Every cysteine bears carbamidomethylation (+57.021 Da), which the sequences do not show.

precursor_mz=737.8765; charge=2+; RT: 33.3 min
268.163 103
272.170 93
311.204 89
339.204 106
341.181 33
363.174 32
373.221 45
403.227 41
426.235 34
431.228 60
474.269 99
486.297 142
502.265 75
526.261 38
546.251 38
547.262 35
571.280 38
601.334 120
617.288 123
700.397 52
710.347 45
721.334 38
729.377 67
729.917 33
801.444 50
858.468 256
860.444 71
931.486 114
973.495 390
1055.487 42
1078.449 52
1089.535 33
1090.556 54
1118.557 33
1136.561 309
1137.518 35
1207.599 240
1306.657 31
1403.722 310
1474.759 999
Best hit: APVAYDGTVDLTPR
P(correct): 0.99
PTMs: none
Formula: C65H103N17O22
Calculated monoisotopic mass: 1473.7464 Da
Share of listed intensity explained: 81%
Backbone bonds with an ion: 12 of 13
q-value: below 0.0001
Protein's organism: Caulobacter vibrioides
Order not fixed by the main ion series: P13-R14
Fragment assignments: 268.163: b3; 272.170: y2; 339.204: b4; 373.221: y3; 431.228: PVAY internal; 474.269: a5; 486.297: y4; 502.265: b5; 546.251: PVAYD internal; 601.334: y5; 617.288: b6; 700.397: y6; 729.377: p-NH3(2+); 801.444: y7; 858.468: y8; 973.495: y9; 1118.557: y10-H2O; 1136.561: y10; 1207.599: y11; 1306.657: y12; 1403.722: y13; 1474.759: p

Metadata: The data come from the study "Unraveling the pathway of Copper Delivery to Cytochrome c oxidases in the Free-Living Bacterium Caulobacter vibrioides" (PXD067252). Organism of origin: Caulobacter vibrioides NA1000. Experimental condition: strain: NA1000; material: whole cells. The digesting enzyme was trypsin. The instrument was timsTOF Pro.